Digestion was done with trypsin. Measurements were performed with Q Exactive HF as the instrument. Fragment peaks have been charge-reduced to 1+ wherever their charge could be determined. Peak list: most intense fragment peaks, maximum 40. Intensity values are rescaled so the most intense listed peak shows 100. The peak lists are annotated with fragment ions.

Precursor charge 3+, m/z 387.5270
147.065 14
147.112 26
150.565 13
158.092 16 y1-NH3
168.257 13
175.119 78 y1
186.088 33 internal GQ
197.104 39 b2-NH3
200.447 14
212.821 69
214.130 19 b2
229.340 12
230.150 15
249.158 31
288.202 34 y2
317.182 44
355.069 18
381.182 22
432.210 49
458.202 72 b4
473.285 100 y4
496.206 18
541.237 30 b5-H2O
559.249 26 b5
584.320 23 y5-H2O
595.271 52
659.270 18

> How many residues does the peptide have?
A total of 10 residues.

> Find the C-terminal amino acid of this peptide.
It is arginine (R).

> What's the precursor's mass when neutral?
By the relation M = (m/z − 1.00728) × 3, M is 1159.559 Da.

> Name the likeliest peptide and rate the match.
{"GREDTEGQIR": "99%"}

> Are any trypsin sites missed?
Missed after R2; count 1.

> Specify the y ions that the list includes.
y1, y2 and y4.

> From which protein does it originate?
Protein AHNAK2 (AHNAK2, Q8IVF2), residues 572 to 581.